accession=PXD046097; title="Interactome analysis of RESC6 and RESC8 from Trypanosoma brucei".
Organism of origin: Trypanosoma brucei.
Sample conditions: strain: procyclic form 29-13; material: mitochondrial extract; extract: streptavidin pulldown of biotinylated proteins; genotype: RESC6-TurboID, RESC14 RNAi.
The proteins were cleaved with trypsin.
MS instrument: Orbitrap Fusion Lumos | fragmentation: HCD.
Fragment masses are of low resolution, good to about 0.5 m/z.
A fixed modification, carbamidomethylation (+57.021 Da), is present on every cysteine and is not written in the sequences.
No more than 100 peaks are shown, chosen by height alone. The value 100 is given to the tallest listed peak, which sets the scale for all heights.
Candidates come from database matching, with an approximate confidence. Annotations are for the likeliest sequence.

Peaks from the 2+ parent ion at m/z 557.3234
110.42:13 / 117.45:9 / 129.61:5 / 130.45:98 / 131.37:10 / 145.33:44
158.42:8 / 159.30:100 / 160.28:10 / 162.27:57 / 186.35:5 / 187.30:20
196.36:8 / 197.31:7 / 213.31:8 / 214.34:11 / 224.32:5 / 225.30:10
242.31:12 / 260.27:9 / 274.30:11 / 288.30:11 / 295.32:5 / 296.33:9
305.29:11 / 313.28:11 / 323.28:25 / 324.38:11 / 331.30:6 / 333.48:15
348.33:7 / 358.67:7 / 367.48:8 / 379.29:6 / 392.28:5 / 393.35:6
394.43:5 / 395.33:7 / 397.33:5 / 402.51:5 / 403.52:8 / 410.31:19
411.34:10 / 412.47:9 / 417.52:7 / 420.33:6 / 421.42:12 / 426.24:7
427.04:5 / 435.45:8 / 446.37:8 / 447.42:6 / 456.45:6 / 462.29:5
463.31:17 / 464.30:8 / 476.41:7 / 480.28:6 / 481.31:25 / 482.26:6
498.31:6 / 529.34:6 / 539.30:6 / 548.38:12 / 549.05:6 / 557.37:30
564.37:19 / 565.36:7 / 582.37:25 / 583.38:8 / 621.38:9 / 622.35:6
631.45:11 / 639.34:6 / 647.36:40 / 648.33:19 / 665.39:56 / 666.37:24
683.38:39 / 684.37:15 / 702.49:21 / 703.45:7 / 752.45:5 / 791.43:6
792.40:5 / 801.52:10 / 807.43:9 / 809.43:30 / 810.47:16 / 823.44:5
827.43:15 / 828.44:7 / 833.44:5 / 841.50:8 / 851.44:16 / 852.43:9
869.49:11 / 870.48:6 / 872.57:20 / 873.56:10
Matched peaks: 333.48 (y3 +ASR), 446.37 (y4 +I), 631.45 (y6 +NA), 702.49 (y7 +A), 801.52 (y8 +V), 872.57 (y9 +A), 242.31 (b2 +QL), 313.28 (b3 +A), 224.32 (b2-H2O), 225.30 (b2-NH3), 295.32 (b3-H2O), 296.33 (b3-NH3), 395.33 (b4-NH3), 214.34 (a2), 548.38 (precursor-H2O++), 703.45 (y7 iso1), 873.56 (y9 iso1)
Leading candidate: QLAVANAIASR (0.90)
Modifications: none; Precursor mass error: +1.8 ppm; Matched intensity: 13%; Backbone bonds with an ion: 6 of 10; Protein's organism: Trypanosoma brucei; Neutral mass: 1112.632 Da; Residues whose order the peaks leave open: Q1-L2, N6-A7, A9-R11